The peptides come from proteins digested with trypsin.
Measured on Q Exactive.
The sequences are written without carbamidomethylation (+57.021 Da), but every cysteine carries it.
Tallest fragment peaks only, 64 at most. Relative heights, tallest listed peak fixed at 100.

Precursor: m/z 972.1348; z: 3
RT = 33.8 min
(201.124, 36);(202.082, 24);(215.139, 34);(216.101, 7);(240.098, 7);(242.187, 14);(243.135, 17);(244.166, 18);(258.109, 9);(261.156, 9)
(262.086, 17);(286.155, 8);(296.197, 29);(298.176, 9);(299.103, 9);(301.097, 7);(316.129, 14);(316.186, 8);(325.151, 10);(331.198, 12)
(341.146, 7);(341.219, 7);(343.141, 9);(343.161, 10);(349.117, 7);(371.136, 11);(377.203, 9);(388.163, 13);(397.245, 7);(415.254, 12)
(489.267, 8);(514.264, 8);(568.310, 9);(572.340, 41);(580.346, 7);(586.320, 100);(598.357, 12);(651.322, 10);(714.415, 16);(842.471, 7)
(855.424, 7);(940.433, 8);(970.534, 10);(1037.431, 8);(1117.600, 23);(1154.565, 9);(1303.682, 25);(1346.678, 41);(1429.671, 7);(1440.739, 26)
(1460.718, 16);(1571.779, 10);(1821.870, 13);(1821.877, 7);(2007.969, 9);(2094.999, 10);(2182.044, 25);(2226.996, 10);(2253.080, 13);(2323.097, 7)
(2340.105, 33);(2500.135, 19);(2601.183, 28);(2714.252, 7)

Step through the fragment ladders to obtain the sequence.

With a charge of 3+, the precursor at m/z 972.1348 amounts to 2913.383 Da as a neutral molecule.

Stepping through the y ions from the C-terminus, beginning from water plus a proton (19.018):
y2 244.166: +225.148 = perhaps K + P (order unknown)
y3 331.198: +87.032 = S
y5 489.267: +158.069 = perhaps A + S, or G + T (order unknown)
y6 586.320: +97.053 = P
y7 714.415: +128.095 = K
y8 842.471: +128.056 = Q
y9 970.534: +128.063 = Q
y10 1117.600: +147.066 = F
y11 1303.682: +186.082 = W
y12 1440.739: +137.057 = H
y13 1571.779: +131.040 = M
y15 1821.877: +250.098 = perhaps S + Y (order unknown)
y(n) 2007.969: +186.092 = perhaps W, or S + V (order unknown)
y(n) 2094.999: +87.030 = S
y(n) 2182.044: +87.045 = S
y(n) 2253.080: +71.036 = A
y(n) 2340.105: +87.025 = S
y(n) 2500.135: +160.030 = C(+57.02)
y(n) 2601.183: +101.048 = T
y(n) 2714.252: +113.069 = L/I
Taking the last y ion from MH+ leaves 200.14 = a stretch that the mass alone does not identify

b series, read from the N-terminus, starting from a proton (1.007):
b2 201.124: +200.117 = perhaps L/I + S, or T + V (order unknown)
b4 415.254: +214.130 = perhaps L/I + T (order unknown)

Combined: [gap 200.117]LTCSASS[gap 186.092][gap 250.098]MHWFQQKP[gap 158.069]S[gap 225.148]. These steps give only the mass of each gap. Leu and Ile weigh the same, so both are written L.

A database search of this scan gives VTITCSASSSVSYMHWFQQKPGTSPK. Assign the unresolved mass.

200.117: VT, 200.116 by calculation
186.092: SV, 186.100 by calculation
250.098: SY, 250.095 by calculation
158.069: GT, 158.069 by calculation
225.148: PK, 225.148 by calculation
The whole peptide comes to 2913.379 Da, against 2913.383 measured.

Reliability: 99%
Annotation: b(2) 201.12, internal-TI 215.14, y(2) 244.17, internal-TC 262.09, b(3)-18 296.20, internal-TIT-18 298.18, internal-TIT 316.19, y(3) 331.20, internal-PGTS 343.16, internal-TCS 349.12, b(4)-18 397.25, b(4) 415.25, y(5) 489.27, y(6)-18 568.31, y(6) 586.32, y(7) 714.42, y(8) 842.47, y(9) 970.53, y(10) 1117.60, y(11) 1303.68, y(12) 1440.74, y(13) 1571.78, y(15) 1821.88, y(17) 2007.97, y(18) 2095.00, y(19) 2182.04, y(20) 2253.08, y(21)-17 2323.10, y(21) 2340.11, y(22) 2500.14, y(23) 2601.18, y(24) 2714.25